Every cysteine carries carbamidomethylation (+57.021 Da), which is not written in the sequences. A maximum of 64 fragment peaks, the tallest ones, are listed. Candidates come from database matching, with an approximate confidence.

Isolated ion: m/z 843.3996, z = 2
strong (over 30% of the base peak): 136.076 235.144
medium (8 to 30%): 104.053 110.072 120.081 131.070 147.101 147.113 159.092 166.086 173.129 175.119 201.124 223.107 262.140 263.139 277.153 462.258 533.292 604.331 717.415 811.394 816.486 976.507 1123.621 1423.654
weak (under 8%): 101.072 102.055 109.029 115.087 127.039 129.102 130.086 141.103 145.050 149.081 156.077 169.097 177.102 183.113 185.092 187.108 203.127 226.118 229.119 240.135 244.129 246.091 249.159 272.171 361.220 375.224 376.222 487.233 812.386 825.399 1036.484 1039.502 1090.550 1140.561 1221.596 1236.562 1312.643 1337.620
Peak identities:
y1: 147.113
y2: 262.140
y3: 375.224
y4: 462.258
y5: 533.292
y6: 604.331
y7: 717.415
y8: 816.486
y9: 976.507
y10: 1090.550
y11: 1221.596
y13: 1423.654
b2: 263.139
y1-H2O: 129.102
y1-NH3: 130.086
y2-H2O: 244.129
a2: 235.144
internal VS-H2O: 169.097
internal SL-CO: 173.129
internal SL-H2O: 183.113
internal VS: 187.108
internal SL: 201.124
internal LD: 229.119
internal MN: 246.091
internal NCVL: 487.233
M immonium: 104.053
Y immonium: 136.076
Suggested sequence: YVSDMNCVLAASLDK
Confidence: 0.99
Chemical formula: C71H116N18O25S2; Monoisotopic mass: 1684.7800 Da; Precursor mass error: +2.7 ppm; Matched intensity: 63%; Bond coverage: 12 of 14; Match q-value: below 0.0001; From protein: EF-hand domain-containing protein (CHLRE_07g313850v5, A0A2K3DIJ7); Order not fixed by the main ion series: Y1-V2, S3-D4

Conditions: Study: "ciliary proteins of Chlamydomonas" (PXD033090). This one is from Chlamydomonas reinhardtii. The sample: strain: 21gr (CC-1690, mt+); genotype: wild type; material: cilia. Digestion was done with trypsin. Instrument: Q Exactive HF, HCD.